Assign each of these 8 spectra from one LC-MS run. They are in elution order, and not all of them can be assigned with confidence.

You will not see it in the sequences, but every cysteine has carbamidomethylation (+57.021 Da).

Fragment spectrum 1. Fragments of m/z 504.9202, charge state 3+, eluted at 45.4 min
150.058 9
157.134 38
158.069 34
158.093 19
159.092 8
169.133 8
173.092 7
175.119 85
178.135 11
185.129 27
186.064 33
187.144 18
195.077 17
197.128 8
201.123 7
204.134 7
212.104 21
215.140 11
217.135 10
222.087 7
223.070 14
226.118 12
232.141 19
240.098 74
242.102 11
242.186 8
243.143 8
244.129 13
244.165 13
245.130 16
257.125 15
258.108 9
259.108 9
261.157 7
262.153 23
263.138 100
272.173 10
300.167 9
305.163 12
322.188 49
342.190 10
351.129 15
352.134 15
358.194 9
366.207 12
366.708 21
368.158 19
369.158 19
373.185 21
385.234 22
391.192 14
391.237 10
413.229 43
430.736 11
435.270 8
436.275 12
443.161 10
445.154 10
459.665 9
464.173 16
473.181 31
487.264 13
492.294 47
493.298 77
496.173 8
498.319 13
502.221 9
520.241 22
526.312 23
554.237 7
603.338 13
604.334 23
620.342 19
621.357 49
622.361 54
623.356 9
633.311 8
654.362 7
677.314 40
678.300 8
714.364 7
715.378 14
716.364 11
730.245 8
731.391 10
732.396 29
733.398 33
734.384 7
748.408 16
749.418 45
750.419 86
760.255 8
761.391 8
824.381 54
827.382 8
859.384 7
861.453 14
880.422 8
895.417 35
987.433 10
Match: RANALQN[-17.0265]ELEESR - moderate, 65% or RANALQ[-17.0265]NELEESR - very low, 5%
Matched peaks for the leading candidate:
  158.093 y1-NH3
  175.119 y1
  262.153 y2
  342.190 b3
  373.185 y3-H2O
  385.234 a4
  391.192 y3
  413.229 b4
  498.319 a5
  502.221 y4-H2O
  520.241 y4
  526.312 b5
  633.311 y5
  654.362 b6
  859.384 y7
  880.422 b8
  987.433 y8

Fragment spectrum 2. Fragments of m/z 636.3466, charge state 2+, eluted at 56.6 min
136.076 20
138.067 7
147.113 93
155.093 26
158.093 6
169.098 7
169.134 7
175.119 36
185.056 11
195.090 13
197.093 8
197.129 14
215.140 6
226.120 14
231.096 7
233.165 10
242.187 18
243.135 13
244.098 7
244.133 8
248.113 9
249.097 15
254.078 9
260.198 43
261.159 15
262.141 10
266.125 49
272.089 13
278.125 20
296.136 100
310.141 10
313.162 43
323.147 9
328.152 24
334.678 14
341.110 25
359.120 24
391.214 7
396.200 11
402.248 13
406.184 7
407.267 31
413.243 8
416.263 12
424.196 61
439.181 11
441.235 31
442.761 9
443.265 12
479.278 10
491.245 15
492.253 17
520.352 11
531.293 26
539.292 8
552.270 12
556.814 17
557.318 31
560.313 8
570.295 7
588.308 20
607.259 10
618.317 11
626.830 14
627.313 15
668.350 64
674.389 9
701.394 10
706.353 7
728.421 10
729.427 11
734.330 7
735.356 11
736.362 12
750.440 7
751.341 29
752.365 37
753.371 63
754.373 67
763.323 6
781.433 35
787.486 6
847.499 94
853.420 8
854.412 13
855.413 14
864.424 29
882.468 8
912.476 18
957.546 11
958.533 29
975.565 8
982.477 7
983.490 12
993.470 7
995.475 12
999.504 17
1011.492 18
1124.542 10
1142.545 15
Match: TGHQPTEIFLK with an M+1 precursor - very high, 99%
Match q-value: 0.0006; Stretches of unproven order: T1-G2, T6-E7
Matched peaks:
  147.113 y1
  242.187 y2-H2O
  260.198 y2
  278.125 b3-H2O
  296.136 b3
  310.141 int PTE-H2O
  323.147 int GHQ
  328.152 int PTE
  396.200 a4
  406.184 b4-H2O
  407.267 y3
  424.196 b4
  441.235 int PTEI
  479.278 y8-H2O(2+)
  520.352 y4
  556.814 y9(2+)
  557.318 y9(2+) isotope
  588.308 int PTEIF
  701.394 int PTEIFL
  750.440 y6
  751.341 b7
  847.499 y7
  864.424 b8
  957.546 y8-H2O
  958.533 y8-NH3
  1011.492 b9

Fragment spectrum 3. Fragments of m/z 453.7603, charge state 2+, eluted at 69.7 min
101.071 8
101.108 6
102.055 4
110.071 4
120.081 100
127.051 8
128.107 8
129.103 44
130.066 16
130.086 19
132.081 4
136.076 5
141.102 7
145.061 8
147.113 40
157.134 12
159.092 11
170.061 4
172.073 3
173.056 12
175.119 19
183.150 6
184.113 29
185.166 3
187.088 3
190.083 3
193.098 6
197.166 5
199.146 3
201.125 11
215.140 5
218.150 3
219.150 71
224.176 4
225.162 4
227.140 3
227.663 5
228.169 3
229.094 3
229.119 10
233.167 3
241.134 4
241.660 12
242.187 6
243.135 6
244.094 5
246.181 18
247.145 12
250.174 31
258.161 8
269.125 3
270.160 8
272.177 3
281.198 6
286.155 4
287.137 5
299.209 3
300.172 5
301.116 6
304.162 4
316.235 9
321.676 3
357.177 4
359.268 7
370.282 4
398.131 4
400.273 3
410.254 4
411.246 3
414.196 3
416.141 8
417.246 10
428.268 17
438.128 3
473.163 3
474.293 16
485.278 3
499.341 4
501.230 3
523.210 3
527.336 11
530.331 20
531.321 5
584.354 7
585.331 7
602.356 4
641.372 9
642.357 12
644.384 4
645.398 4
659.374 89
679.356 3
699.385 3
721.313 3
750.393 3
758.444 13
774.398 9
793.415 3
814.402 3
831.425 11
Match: FVELIER with an M+1 precursor - very high, 99%
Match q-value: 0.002; Stretches of unproven order: none
Matched peaks:
  102.055 immonium E
  120.081 immonium F
  175.119 y1
  219.150 a2
  247.145 b2
  286.155 y2-H2O
  287.137 y2-NH3
  304.162 y2
  321.676 y5-NH3(2+)
  417.246 y3
  530.331 y4
  602.356 b5
  659.374 y5
  758.444 y6

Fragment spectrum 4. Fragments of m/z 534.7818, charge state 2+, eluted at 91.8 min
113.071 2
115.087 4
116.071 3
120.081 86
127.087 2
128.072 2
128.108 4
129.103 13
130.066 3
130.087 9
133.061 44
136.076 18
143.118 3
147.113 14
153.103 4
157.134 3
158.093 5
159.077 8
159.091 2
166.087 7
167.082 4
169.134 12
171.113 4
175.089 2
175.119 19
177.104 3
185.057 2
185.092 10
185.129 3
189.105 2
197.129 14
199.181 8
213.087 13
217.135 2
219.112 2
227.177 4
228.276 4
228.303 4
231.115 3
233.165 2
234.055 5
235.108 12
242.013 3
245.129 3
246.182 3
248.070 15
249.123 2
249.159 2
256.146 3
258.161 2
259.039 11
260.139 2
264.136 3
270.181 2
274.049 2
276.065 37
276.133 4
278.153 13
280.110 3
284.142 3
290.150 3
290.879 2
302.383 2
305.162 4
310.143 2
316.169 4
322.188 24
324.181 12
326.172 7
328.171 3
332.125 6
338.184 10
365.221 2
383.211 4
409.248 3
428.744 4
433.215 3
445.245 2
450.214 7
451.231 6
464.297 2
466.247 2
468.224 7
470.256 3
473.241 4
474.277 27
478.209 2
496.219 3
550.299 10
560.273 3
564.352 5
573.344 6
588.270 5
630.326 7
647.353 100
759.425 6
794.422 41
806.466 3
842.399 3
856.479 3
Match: [+26.0157]-EGPWVPVMK - very low, 35%
Matched peaks:
  128.072 a1
  129.103 y1-H2O
  130.087 y1-NH3
  147.113 y1
  159.091 immonium W
  185.092 a2
  213.087 b2
  278.153 y2
  310.143 b3
  428.744 y7(2+)
  468.224 a4
  474.277 y4
  478.209 b4-H2O
  496.219 b4
  573.344 y5
  759.425 y6
  856.479 y7

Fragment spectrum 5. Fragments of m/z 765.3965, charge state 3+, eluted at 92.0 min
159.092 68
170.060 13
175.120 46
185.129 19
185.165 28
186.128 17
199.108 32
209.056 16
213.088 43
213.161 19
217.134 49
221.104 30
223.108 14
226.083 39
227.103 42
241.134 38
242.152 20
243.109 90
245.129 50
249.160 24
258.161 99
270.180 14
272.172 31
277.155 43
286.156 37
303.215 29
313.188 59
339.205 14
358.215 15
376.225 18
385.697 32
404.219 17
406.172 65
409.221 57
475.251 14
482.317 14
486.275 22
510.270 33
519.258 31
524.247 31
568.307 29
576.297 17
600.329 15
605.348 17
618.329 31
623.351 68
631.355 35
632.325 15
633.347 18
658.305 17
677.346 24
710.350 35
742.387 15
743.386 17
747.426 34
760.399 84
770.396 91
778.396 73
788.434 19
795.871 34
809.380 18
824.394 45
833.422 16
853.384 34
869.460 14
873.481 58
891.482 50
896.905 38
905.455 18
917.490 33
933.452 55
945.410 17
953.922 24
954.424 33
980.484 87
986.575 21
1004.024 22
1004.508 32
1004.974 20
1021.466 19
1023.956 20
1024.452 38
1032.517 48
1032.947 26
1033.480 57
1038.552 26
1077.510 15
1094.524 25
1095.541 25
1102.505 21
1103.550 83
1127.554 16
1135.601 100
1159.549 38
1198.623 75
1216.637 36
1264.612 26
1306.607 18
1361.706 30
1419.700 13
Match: WVLDLHDSQPDIIENVDRK with an M+2 precursor - high, 90%
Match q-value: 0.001; Stretches of unproven order: W1-V2, L3-L5, H6-Q9, P10-D11, N15-D17, R18-K19
Matched peaks:
  159.092 immonium W
  258.161 a2
  286.156 b2
  303.215 y2
  631.355 y5
  710.350 b12(2+)
  742.387 y6-H2O
  743.386 y6-H2O isotope
  760.399 y6
  824.394 y14-H2O(2+)
  833.422 y14(2+)
  873.481 y7
  986.575 y8
  1004.024 y17(2+)
  1077.510 b9-NH3
  1094.524 b9
  1198.623 y10
  1306.607 b11
  1419.700 b12

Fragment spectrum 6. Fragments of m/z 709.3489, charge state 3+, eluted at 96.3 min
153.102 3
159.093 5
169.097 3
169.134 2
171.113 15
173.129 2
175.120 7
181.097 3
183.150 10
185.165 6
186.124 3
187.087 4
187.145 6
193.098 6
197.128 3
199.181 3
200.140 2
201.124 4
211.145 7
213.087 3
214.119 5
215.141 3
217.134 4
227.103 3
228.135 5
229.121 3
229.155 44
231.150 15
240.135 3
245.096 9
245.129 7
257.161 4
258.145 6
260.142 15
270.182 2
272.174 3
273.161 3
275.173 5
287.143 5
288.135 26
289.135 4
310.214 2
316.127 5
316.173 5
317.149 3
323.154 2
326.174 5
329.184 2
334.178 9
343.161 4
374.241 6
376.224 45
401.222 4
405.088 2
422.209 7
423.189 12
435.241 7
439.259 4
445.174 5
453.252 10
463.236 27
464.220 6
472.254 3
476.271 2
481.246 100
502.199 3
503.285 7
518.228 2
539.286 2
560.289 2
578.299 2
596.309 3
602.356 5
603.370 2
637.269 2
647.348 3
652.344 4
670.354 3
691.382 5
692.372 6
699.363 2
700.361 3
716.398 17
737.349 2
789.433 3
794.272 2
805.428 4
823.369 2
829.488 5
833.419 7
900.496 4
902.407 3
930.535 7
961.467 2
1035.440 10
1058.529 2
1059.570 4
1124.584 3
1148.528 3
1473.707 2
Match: TWLPM[+15.9949]AEGYETLNVEVQK with an M+2 precursor - high, 95%
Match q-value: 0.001; Stretches of unproven order: T1-W2, P4-G8, Q17-K18
Matched peaks:
  159.093 immonium W
  257.161 y2-H2O
  258.145 y2-NH3
  260.142 a2
  275.173 y2
  288.135 b2
  374.241 y3
  401.222 b3
  503.285 y4
  602.356 y5
  699.363 y6-NH3
  700.361 y6-NH3 isotope
  716.398 y6
  829.488 y7
  902.407 b8
  930.535 y8
  1059.570 y9

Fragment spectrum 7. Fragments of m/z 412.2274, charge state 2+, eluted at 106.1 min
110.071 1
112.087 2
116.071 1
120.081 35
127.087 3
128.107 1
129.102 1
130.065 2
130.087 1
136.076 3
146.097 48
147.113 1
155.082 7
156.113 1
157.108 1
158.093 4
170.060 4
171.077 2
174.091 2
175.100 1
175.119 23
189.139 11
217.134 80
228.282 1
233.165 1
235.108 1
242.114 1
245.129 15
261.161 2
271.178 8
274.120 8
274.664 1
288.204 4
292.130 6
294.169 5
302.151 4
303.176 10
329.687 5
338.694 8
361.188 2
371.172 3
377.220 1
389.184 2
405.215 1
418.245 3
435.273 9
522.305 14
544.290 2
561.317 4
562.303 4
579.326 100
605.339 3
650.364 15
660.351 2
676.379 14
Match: [+26.0157]-FAGSFLR - high, 85%
Precursor mass error: +1.7 ppm; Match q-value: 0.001; Stretches of unproven order: none
Matched peaks:
  112.087 immonium R-NH3
  120.081 immonium F
  146.097 a1
  157.108 y1-H2O
  158.093 y1-NH3
  174.091 b1
  175.119 y1
  217.134 a2
  233.165 int FL-CO
  235.108 int SF
  245.129 b2
  261.161 int FL
  271.178 y2-NH3
  274.120 int GSF-H2O
  288.204 y2
  292.130 int GSF
  302.151 b3
  361.188 a4
  371.172 b4-H2O
  389.184 b4
  405.215 int GSFL
  418.245 y3-NH3
  435.273 y3
  522.305 y4
  561.317 y5-H2O
  562.303 y5-NH3
  579.326 y5
  650.364 y6

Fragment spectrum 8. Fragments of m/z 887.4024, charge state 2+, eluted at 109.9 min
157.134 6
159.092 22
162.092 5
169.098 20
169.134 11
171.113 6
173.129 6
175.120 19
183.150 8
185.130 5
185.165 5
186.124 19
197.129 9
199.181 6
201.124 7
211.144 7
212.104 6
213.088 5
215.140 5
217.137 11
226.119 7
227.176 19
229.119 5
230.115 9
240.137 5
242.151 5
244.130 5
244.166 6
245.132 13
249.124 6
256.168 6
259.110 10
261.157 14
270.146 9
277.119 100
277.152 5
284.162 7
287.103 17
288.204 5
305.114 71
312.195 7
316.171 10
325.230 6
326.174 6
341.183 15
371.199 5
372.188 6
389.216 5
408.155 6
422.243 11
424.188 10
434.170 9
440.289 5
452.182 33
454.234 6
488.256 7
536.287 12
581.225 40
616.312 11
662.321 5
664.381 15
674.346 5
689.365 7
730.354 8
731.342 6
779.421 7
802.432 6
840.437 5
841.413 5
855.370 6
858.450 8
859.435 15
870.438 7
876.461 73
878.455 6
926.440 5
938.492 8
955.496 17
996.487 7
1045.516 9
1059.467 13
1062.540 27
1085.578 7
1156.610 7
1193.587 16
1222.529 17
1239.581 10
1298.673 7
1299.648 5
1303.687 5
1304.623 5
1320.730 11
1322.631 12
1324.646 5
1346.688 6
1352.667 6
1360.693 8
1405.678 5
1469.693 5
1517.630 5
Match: [+42.0106]-DFFEMWPDKFQNK - high, 90%
Precursor mass error: +1.9 ppm; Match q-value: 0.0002; Stretches of unproven order: D1-F2, P7-D8, N12-K13
Matched peaks:
  159.092 immonium W
  213.088 int PD
  244.130 y2-NH3
  261.157 y2
  277.119 a2
  287.103 b2-H2O
  305.114 b2
  341.183 int PDK
  372.188 y3-NH3
  389.216 y3
  424.188 a3
  434.170 b3-H2O
  452.182 b3
  536.287 y4
  581.225 b4
  616.312 int PDKFQ
  664.381 y5
  730.354 int PDKFQN
  858.450 y7-H2O
  859.435 y7-NH3
  876.461 y7
  1045.516 y8-NH3
  1062.540 y8
  1193.587 y9
  1304.623 y10-H2O
  1322.631 y10
  1469.693 y11

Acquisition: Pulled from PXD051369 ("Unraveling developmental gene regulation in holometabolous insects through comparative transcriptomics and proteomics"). The sample was obtained from Bombyx mori. The sample: material: whole animal; time: pupa, day 3 post-pupation; stage: pupa. Digestion enzyme: trypsin. Acquisition: HCD on Orbitrap Exploris 480.